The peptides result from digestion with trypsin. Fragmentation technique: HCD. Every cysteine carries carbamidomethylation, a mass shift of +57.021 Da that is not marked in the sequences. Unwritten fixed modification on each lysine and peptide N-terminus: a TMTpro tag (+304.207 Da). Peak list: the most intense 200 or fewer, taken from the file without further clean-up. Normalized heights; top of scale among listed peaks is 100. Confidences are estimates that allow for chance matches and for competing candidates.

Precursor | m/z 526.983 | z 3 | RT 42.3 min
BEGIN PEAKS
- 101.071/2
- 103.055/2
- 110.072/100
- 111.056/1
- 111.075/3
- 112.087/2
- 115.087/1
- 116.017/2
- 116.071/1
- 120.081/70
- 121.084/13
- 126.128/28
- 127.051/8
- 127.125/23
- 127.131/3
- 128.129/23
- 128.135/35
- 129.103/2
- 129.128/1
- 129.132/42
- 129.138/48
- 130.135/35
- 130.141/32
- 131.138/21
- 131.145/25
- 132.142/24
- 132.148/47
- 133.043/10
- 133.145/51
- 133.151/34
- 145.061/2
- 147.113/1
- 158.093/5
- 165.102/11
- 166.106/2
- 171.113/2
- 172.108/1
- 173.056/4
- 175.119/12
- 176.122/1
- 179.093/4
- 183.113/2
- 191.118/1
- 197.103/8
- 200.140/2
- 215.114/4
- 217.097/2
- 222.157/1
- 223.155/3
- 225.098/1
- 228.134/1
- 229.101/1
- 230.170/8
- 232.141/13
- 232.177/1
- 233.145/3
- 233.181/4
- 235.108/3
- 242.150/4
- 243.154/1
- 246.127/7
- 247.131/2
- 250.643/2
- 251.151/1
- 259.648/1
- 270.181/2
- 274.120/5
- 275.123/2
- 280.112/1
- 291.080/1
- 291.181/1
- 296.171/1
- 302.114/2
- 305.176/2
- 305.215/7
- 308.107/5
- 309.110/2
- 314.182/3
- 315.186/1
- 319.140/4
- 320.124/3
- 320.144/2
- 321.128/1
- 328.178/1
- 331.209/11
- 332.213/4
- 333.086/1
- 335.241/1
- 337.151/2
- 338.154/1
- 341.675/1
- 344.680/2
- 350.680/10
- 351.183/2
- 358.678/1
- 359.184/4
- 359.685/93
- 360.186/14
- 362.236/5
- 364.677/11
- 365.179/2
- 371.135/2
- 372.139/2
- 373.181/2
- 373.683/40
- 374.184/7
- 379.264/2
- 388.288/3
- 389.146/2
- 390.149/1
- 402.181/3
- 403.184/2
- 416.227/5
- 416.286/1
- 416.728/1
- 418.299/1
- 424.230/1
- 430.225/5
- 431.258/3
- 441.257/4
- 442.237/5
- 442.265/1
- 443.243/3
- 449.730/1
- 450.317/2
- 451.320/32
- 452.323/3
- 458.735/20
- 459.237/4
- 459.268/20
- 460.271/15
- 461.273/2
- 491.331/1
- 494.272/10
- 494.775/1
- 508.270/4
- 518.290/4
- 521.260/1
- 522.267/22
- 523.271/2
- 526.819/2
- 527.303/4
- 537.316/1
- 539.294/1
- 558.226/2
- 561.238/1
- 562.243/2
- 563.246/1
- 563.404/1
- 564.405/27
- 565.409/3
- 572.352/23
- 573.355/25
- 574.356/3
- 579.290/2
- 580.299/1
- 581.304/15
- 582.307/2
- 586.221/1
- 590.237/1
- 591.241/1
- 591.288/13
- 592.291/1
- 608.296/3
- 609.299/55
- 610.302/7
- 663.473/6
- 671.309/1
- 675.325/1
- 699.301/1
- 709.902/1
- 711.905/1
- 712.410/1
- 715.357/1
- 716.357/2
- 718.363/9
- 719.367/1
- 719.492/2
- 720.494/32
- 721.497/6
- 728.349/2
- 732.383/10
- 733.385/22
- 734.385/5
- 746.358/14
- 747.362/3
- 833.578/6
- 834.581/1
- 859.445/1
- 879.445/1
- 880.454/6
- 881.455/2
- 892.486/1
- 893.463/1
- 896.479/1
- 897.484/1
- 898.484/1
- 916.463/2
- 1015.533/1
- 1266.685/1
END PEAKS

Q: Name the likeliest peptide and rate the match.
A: GCSHIGVLK [firm, 99%]

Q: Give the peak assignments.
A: 451.32: y_1; 564.41: y_2; 663.47: y_3; 720.49: y_4; 833.58: y_5; 362.24: b_1; 522.27: b_2; 609.30: b_3; 746.36: b_4; 373.68: b_4^2; 859.45: b_5; 430.23: b_5^2; 916.46: b_6; 458.74: b_6^2; 1015.53: b_7; 508.27: b_7^2; 591.29: b_3-H2O; 728.35: b_4-H2O; 364.68: b_4-H2O^2; 449.73: b_6-H2O^2; 494.27: a_2; 581.30: a_3; 718.36: a_4; 171.11: internal-IG; 197.10: internal-SH-CO; 223.16: internal-HI-CO; 225.10: internal-SH; 251.15: internal-HI; 270.18: internal-IGV; 110.07: immonium H; 133.04: immonium C(cam); 305.22: cleaved tag; 126.13: tag reporter; 127.13: tag reporter; 127.13: tag reporter; 128.13: tag reporter; 128.14: tag reporter; 129.13: tag reporter; 129.13: tag reporter; 129.14: tag reporter; 130.14: tag reporter; 130.14: tag reporter; 131.14: tag reporter; 131.15: tag reporter; 132.14: tag reporter; 132.15: tag reporter; 133.15: tag reporter; 133.15: tag reporter; 111.08: immonium H isotope; 365.18: b_4-H2O^2 isotope; 374.18: b_4^2 isotope; 452.32: y_1 isotope; 459.24: b_6^2 isotope; 523.27: b_2 isotope; 565.41: y_2 isotope; 582.31: a_3 isotope; 592.29: b_3-H2O isotope; 610.30: b_3 isotope; 719.37: a_4 isotope; 721.50: y_4 isotope; 747.36: b_4 isotope; 834.58: y_5 isotope

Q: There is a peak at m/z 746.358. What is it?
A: At m/z 746.358: b_4, corresponding to the first 4 residues (GCSH), charge 1+.

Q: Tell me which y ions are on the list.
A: y1, y2, y3, y4 and y5.

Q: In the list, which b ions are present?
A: b1, b2, b3, b4, b5, b6 and b7.

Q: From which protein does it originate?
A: Patatin-like phospholipase domain-containing protein 6 (PNPLA6, Q8IY17, Homo sapiens), residues 990 to 998.